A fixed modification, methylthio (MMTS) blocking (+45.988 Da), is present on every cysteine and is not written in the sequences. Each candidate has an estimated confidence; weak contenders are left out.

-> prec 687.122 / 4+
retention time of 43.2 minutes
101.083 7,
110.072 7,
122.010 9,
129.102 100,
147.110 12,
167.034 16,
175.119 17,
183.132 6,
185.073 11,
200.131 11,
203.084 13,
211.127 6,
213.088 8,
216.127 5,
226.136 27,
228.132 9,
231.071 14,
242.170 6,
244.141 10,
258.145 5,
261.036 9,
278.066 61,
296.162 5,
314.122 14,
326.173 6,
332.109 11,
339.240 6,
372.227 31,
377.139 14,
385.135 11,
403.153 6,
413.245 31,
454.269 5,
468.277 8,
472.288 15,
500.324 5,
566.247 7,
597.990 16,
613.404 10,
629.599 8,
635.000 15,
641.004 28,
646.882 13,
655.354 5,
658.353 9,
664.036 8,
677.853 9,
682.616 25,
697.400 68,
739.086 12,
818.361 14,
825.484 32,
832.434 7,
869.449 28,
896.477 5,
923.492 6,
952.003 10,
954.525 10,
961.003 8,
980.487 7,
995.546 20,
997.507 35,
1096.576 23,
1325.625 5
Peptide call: DDTAKPKPDEEVKPLKEPDIKPQK 99%
Mods: none
Molecular formula: C121H201N31O41
Calculated mass: 2744.4596 Da
Backbone bonds with an ion: 13 of 23
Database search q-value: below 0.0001
Protein: BRO1 domain-containing protein BROX (BROX, E1BY06)
Neutral mass: 2744.459 Da
Residues whose order the peaks leave open: D1-T3, P6-K7, P8-V12, P14-L15, P18-D19, P22-Q23
Peak labels: 129.102 = y_1-H2O, 825.484 = y_7, 413.245 = y_7^2+, 372.227 = y_3, 641.004 = b_17^3+, 682.616 = prec-H2O^4+, 995.546 = y_17^2+, 597.990 = b_16^3+, 646.882 = y_11^2+, 147.110 = y_1, 739.086 = y_19^3+, 332.109 = b_3, 385.135 = b_4-H2O, 613.404 = y_5, 954.525 = y_8, 952.003 = b_17-H2O^2+, 961.003 = b_17^2+, 664.036 = y_17^3+, 832.434 = b_15^2+, 339.240 = internal KPL, 403.153 = b_4, 326.173 = internal PDI, 896.477 = b_16^2+, 1325.625 = b_12, 500.324 = y_4, 258.145 = y_2-NH3, 454.269 = internal EVKP

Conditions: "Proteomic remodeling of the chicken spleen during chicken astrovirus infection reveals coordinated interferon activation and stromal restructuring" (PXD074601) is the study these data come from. Material from Gallus gallus was analysed. Protease for the digest: trypsin. The mass spectrometer was Q Exactive.